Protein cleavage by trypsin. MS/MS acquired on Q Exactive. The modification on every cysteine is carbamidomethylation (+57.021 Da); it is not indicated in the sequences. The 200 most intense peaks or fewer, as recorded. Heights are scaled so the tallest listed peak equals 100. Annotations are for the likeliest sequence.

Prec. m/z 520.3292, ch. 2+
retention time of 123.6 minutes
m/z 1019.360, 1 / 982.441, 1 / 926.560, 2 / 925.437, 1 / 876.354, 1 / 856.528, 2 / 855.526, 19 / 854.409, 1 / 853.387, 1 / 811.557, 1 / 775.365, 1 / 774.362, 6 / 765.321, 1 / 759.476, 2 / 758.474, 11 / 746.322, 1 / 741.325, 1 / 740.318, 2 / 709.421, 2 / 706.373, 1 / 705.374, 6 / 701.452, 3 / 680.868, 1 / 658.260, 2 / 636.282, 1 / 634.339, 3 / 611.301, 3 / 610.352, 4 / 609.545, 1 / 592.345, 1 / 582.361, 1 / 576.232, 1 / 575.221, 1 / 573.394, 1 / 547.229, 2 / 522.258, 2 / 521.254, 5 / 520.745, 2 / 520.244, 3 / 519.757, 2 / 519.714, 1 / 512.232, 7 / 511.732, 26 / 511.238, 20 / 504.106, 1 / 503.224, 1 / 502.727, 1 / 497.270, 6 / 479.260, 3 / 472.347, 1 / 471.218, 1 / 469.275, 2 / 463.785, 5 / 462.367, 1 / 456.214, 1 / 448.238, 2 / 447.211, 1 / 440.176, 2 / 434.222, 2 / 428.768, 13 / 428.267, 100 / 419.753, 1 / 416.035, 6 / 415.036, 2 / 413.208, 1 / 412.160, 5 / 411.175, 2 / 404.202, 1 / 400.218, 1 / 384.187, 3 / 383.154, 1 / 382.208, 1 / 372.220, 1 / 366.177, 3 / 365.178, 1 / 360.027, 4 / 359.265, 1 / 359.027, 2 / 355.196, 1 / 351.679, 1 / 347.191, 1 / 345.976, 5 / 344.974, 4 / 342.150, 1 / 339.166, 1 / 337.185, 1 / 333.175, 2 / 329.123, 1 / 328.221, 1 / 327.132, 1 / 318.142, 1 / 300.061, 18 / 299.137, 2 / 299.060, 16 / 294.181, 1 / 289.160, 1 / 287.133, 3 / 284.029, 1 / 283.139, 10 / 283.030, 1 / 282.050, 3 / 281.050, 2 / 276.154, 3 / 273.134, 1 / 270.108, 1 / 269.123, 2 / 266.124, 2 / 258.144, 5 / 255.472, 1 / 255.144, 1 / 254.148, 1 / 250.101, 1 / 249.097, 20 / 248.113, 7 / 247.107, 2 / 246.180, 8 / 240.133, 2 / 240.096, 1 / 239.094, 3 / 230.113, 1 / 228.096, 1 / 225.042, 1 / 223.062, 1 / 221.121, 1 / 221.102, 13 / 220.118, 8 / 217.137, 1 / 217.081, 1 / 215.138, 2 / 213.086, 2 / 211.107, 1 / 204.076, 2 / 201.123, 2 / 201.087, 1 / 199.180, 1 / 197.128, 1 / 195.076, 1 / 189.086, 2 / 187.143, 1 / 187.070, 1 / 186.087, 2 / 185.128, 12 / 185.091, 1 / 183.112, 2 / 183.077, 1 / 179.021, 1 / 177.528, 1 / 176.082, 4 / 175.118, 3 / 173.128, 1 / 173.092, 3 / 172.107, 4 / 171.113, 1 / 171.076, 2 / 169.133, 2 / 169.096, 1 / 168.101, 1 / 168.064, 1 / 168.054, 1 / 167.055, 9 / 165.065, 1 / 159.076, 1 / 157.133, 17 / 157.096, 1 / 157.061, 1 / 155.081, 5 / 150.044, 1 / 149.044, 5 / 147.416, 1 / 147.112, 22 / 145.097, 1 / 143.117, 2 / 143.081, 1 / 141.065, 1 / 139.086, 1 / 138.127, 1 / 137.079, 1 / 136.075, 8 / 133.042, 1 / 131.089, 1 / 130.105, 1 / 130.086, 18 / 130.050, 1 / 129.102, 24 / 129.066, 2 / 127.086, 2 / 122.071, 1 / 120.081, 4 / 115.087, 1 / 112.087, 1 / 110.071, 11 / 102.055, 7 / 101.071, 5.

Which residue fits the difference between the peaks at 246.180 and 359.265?
For a gap of 113.085, the match is leucine or isoleucine (L/I), with residue mass 113.084.

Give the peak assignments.
147.112 y1 +K | 246.180 y2 +V | 359.265 y3 +I | 472.347 y4 +L | 573.394 y5 +T | 701.452 y6 +Q | 758.474 y7 +G | 855.526 y8 +P | 428.267 y8^2 | 926.560 y9 +A | 463.785 y9^2 | 185.128 b2 +IA | 129.102 y1-18 | 130.086 y1-17 | 419.753 y8-17^2 | 157.133 a2 | 269.123 internal GQT-18 | 283.139 internal PGQ | 287.133 internal GQT | 328.221 internal TLI | 384.187 internal PGQT | 400.218 internal GQTL | 497.270 internal PGQTL | 610.352 internal PGQTLI | 101.071 imm. Q | 130.105 y1-18 M+1 | 131.089 y1-17 M+1 | 428.768 y8^2 M+1 | 759.476 y7 M+1 | 856.528 y8 M+1

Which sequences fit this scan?
IAPGQTLIVK - confident
Likely also present: QHYYTAEK, charge 2, m/z 520.25; its peaks: 266.124 b2 | 276.154 y2 | 347.191 y3 | 448.238 y4 | 611.301 y5 | 774.362 y6